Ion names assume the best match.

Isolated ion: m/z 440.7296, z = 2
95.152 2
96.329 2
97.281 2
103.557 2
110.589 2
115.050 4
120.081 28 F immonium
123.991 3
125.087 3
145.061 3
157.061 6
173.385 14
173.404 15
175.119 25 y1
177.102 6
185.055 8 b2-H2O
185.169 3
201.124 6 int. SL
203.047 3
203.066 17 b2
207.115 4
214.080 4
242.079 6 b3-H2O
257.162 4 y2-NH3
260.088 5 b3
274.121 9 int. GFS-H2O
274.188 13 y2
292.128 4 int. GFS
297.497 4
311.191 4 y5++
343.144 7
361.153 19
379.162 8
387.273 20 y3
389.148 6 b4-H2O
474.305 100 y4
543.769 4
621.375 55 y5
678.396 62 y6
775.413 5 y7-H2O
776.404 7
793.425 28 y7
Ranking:
  SN[+0.9840]GFSLVR (0.99)
Formula: C38H61N11O13
Monoisotopic mass: 879.4450 Da
Bonds covered: 7 of 7
Source protein: Phosphoribosylformylglycinamidine cyclo-ligase (purM, A0A0D8FWI1)
Protein positions: 184-191
Neutral mass: 879.445 Da
Order taken from the database: none

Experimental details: Biological source: Ferrimicrobium acidiphilum DSM 19497. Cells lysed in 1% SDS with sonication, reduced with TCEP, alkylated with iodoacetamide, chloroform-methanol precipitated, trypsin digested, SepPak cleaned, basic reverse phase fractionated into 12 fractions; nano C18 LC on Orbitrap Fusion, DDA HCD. Conditions of this sample: run type: fraction series; strain: DSM 19497; material: cells; fraction: basic reverse phase fraction 07. Cleavage enzyme: trypsin. Mass spectrometer Orbitrap Fusion, fragmentation HCD.